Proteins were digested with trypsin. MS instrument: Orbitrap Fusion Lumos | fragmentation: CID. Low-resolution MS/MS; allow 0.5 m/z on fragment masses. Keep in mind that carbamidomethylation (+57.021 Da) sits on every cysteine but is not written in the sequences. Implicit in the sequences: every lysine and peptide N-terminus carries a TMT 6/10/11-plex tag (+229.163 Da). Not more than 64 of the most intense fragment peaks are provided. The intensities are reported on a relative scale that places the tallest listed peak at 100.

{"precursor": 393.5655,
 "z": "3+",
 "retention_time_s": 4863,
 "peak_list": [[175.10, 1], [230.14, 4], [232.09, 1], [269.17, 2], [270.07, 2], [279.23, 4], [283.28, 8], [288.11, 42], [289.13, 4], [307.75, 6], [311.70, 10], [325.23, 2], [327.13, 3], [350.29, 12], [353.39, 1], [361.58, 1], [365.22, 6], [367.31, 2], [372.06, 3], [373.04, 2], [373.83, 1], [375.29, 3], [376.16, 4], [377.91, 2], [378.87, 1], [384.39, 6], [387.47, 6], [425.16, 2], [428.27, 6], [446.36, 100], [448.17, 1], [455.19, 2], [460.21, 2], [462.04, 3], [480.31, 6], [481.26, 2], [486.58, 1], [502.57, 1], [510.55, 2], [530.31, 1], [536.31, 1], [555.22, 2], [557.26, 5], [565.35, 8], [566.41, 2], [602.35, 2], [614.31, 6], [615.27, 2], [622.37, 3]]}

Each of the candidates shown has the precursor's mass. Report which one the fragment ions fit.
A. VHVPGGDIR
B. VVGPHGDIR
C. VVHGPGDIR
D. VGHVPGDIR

C
b and y ions with a match: 10 for A, 8 for B, 16 for C and 10 for D.

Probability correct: 99%
Annotation:
279.23: y5++
283.28: b3++
288.11: y2+
307.75: y6++
311.70: b4++
376.16: y7++
428.27: b2+
446.36: b7++
460.21: y4+
557.26: y5+
565.35: b3+
566.41: b3+ M+1
614.31: y6+
615.27: y6+ M+1
622.37: b4+